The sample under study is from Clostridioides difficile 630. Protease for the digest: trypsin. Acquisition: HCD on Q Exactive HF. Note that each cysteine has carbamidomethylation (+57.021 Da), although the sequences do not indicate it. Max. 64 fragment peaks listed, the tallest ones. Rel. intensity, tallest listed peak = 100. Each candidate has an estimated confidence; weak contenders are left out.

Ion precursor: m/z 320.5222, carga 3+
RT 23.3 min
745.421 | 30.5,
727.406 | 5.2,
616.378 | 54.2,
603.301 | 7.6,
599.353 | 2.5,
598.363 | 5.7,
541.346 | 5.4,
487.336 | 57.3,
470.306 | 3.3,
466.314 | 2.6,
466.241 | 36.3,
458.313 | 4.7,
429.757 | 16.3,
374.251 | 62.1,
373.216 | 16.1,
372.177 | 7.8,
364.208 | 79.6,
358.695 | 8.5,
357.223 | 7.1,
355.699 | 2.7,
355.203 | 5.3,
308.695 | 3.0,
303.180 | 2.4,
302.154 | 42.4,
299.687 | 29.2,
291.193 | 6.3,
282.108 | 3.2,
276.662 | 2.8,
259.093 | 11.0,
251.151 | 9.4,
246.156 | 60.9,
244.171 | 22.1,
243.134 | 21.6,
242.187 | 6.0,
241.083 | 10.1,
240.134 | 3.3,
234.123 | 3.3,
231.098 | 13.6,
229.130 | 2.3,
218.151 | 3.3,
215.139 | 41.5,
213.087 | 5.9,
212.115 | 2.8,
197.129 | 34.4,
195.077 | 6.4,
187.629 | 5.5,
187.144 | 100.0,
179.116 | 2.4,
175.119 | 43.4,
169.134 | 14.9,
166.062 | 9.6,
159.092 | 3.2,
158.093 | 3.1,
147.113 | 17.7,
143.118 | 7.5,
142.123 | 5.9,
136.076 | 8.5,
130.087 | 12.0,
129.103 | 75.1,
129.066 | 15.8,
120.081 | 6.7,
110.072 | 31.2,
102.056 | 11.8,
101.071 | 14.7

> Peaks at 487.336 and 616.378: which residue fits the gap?
The difference is 129.042, which corresponds to glutamate (E), residue mass 129.043.

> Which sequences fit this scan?
TLEELKAR
Certainty: 99%

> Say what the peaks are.
102.056 -> Imm-E | 158.093 -> y1-17 | 175.119 -> y1 | 179.116 -> y3-17^2+ | 187.144 -> a2 | 187.629 -> y3^2+ | 197.129 -> b2-18 | 215.139 -> b2 | 229.130 -> y2-17 | 231.098 -> internal EE-28 | 241.083 -> internal EE-18 | 242.187 -> internal LK | 243.134 -> internal LE | 244.171 -> y4^2+ | 246.156 -> y2 | 259.093 -> internal EE | 299.687 -> y5-18^2+ | 308.695 -> y5^2+ | 357.223 -> y3-17 | 364.208 -> y6-18^2+ | 372.177 -> internal LEE | 373.216 -> y6^2+ | 374.251 -> y3 | 429.757 -> y7^2+ | 470.306 -> y4-17 | 487.336 -> y4 | 598.363 -> y5-18 | 599.353 -> y5-17 | 616.378 -> y5 | 727.406 -> y6-18 | 745.421 -> y6

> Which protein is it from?
Carbamoyl phosphate synthase large chain (carB1, Q181J0), residues 416 to 423.

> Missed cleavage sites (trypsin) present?
The sequence shows 1: after K6.